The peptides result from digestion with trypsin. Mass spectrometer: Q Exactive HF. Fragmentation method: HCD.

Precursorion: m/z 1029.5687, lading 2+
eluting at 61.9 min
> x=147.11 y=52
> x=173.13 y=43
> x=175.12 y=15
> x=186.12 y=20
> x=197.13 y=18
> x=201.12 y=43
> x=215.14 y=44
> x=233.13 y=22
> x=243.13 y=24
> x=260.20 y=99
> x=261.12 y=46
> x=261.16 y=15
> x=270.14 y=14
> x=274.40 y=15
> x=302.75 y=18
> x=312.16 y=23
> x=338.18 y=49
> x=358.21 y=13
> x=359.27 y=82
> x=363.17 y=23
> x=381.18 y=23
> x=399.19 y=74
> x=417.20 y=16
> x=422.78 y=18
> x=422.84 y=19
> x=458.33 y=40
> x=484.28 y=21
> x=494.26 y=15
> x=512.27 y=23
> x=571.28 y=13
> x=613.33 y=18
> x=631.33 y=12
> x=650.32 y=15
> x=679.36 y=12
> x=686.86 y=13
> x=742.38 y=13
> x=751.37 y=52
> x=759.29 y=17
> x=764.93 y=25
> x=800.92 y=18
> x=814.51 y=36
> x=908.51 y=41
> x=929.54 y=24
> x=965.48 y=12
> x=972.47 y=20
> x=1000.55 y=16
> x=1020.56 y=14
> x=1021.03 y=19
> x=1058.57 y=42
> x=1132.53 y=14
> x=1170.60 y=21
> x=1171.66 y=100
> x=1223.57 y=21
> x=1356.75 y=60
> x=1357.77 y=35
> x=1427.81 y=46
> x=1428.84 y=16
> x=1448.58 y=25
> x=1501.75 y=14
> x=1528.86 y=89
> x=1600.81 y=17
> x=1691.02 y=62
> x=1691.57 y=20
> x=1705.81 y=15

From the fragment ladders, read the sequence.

With a charge of 2+, the precursor at m/z 1029.5687 amounts to 2057.123 Da as a neutral molecule.

The y ladder begins at 19.018 (water plus a proton) and is read from the C-terminus:
y1 147.11: +128.09 = K
y2 260.20: +113.09 = L/I
y3 359.27: +99.07 = V
y4 458.33: +99.06 = V
y(n) 814.51: +356.18 = a stretch that the mass alone does not identify
y(n) 929.54: +115.03 = D
y(n) 1058.57: +129.03 = E
y(n) 1171.66: +113.09 = L/I
y(n) 1427.81: +256.15 = possibly K + Q (order not shown)
y(n) 1528.86: +101.05 = T
Remainder from the last y ion to MH+: 529.27 = a stretch that the mass alone does not identify

b ladder from the N-terminus, baseline proton = 1.007:
b2 243.13: +242.12 = possibly E + L/I, or K + N (order not shown)
b4 417.20: +174.07 = possibly S + S
b6 631.33: +214.13 = possibly L/I + T (order not shown)
b(n) 1000.55: +369.22 = a stretch that the mass alone does not identify

From b 417.20, y 1528.86 and the neutral mass: 113.08 = L/I

The steps fix [gap 242.12][gap 174.07]LT[gap 256.15]LED[gap 356.18]VVLK, where a mass stands for residues that they leave open. L = Leu or Ile.

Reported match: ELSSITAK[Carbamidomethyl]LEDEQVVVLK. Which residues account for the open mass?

EL accounts for the 242.12 gap (calc. 242.127).
SS accounts for the 174.07 gap (calc. 174.064).
AK[Carbamidomethyl] accounts for the 256.15 gap (calc. 256.154).
EQV accounts for the 356.18 gap (calc. 356.170).
Its calculated mass is 2057.126 Da, and the precursor gives 2057.123.

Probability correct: 90%
Assignments: y10 = 1171.66, y2 = 260.20, y13 = 1528.86, y3 = 359.27, b4-H2O = 399.19, y11 = 1356.75, y1 = 147.11, b13^2 = 751.37, y12 = 1427.81, a2 = 215.14, internal LS-CO = 173.13, internal LS = 201.12, y9 = 1058.57, y16^2 = 908.51, y4 = 458.33, y7 = 814.51, y13^2 = 764.93, y8 = 929.54, b2 = 243.13, b5-H2O = 512.27, b3-H2O = 312.16, b6-H2O = 613.33, b14^2 = 800.92, b14 = 1600.81, b4 = 417.20, b9 = 1000.55, precursor-H2O^2 = 1020.56, b13 = 1501.75, internal TAK[Carbamidomethyl] = 358.21, b13-H2O^2 = 742.38, b6 = 631.33